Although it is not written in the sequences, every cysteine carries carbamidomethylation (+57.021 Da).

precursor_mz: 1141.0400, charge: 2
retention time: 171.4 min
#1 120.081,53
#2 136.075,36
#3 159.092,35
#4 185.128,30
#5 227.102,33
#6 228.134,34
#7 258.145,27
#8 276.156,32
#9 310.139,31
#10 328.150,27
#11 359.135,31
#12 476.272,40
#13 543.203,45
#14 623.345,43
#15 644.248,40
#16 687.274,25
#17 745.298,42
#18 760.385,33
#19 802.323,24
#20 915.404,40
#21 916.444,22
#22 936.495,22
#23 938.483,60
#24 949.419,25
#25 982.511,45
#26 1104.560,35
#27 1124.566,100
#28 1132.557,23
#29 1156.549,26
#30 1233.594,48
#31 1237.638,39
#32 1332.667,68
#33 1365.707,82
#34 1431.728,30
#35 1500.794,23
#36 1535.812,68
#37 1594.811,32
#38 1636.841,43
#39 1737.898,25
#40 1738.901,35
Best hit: GGSDPETTGIQIWSEVFTVEK selected as M+1, 0.90
PTMs: none | Share of listed intensity explained: 67% | Bond coverage: 12 of 20 | Taxon: Homo sapiens | Precursor neutral mass: 2280.065 Da (M+1 peak) | Residues the ladder does not order: G1-D4, P5-E6, S14-V16, T18-V19, E20-K21
Labelled peaks: 1124.57 -> y9, 1365.71 -> y11, 1535.81 -> y13, 938.48 -> y8, 120.08 -> F immonium, 982.51 -> y17^2+, 543.20 -> b6, 623.35 -> y5, 1636.84 -> y14, 745.30 -> b8, 476.27 -> y4, 644.25 -> b7, 915.40 -> b10, 1237.64 -> y10, 1738.90 -> y15 M+1, 159.09 -> W immonium, 227.10 -> internal-PE, 276.16 -> y2, 310.14 -> internal-PET-18, 328.15 -> internal-PET, 258.15 -> y2-18, 1156.55 -> b12, 1737.90 -> y15, 802.32 -> b9

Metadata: Origin (species): Homo sapiens. The sample: material: cells; time: 8 h chase. Cleavage enzyme: trypsin. Ions fragmented via HCD.